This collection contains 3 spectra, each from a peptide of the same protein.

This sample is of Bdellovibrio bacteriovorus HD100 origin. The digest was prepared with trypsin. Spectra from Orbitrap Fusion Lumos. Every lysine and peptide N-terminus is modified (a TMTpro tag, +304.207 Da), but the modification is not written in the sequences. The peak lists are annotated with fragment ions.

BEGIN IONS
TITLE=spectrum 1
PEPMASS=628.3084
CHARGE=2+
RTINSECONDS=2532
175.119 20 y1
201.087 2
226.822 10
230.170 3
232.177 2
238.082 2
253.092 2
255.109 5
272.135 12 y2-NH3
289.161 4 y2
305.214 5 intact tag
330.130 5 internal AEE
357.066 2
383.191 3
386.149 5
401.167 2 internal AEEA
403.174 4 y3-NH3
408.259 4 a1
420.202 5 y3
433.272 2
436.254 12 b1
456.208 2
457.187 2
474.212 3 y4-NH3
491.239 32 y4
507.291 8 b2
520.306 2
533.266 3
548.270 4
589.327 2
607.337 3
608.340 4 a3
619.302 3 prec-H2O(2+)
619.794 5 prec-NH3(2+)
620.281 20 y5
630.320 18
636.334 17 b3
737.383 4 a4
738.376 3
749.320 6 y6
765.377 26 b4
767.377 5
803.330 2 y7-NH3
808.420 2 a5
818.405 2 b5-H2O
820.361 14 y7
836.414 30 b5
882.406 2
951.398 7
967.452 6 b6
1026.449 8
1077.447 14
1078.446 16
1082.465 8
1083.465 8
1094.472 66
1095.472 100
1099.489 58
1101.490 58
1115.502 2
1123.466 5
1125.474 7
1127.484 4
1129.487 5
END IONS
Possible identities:
1. MAEEAMNR [99%]
Likely also present: QSSMFDDHPASAER, 3+, precursor 627.96. Ions: b2 = 520.306; y5 = 533.266; b3 = 607.337; y6 = 630.320; b4 = 738.376; y7 = 767.377; y8 = 882.406; b7 = 1115.502

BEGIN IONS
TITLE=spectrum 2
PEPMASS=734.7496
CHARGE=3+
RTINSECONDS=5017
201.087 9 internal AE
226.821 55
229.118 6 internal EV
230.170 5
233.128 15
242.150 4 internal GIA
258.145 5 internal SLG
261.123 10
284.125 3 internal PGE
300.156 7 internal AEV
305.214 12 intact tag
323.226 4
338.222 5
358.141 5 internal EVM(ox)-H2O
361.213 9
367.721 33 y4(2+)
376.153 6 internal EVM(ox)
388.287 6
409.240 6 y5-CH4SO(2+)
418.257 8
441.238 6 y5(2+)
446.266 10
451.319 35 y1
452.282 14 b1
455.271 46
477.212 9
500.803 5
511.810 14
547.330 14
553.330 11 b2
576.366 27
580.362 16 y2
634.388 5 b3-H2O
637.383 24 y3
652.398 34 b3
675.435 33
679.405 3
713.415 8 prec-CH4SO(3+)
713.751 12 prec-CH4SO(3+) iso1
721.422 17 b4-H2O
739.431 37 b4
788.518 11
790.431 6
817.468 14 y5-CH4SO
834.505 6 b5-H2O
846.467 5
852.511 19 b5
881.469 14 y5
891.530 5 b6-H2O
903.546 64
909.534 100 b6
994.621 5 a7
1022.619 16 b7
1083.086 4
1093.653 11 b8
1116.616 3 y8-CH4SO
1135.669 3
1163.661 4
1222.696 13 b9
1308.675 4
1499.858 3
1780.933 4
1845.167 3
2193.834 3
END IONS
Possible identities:
1. FTVSLGIAEVM(ox)PGEK [99%]

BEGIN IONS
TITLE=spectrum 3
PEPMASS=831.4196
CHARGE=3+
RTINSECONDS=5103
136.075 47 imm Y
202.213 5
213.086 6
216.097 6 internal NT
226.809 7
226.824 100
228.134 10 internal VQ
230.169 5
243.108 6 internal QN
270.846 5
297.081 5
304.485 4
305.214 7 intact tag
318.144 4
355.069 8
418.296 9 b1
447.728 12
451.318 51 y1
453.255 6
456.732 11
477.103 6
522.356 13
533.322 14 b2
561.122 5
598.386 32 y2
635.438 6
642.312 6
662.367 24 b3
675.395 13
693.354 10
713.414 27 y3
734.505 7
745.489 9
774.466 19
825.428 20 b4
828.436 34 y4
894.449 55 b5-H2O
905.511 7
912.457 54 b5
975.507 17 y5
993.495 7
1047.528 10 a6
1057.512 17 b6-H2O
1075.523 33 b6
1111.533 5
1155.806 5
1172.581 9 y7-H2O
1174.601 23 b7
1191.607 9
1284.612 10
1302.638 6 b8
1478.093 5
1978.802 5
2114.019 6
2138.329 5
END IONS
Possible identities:
1. IDEYSYVQNTFDDFK [99%]

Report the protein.
diguanylate cyclase (Bd1434, Q6MN29).

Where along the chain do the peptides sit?
IDEYSYVQNTFDDFK (134-148), MAEEAMNR (337-344), FTVSLGIAEVMPGEK (359-373).

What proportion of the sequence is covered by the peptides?
Residues covered: 38; residues in the protein: 408; coverage: 9%.